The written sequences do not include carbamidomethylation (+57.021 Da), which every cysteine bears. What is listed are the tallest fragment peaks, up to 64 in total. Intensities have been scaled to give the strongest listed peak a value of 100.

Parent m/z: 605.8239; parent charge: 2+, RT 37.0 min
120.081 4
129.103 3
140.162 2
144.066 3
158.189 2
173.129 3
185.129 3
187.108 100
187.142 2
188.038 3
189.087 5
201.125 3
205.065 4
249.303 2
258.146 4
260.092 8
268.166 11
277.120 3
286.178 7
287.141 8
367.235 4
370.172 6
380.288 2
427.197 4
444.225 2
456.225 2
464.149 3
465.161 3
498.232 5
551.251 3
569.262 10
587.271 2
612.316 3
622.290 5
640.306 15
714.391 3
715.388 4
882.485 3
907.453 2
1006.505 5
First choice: LATVPSGGAGAAAPA [likely]
Interpreted peaks:
173.13 → TV-CO internal
185.13 → b2+
187.11 → y2+
201.13 → TV internal
258.15 → y3+
268.17 → b3-H2O+
286.18 → b3+
367.24 → b4-H2O+
370.17 → PSGGA internal
427.20 → PSGGAG internal

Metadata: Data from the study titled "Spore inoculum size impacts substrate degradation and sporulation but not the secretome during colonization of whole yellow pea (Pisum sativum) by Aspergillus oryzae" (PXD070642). Species in the dataset: Lathyrus oleraceus and Aspergillus oryzae RIB40. Sample details: material: aqueous extract of colonized pea; time: 7 days; medium: whole yellow pea (solid-state fermentation). Proteins were proteolysed with trypsin. MS/MS acquired on Orbitrap Exploris 480.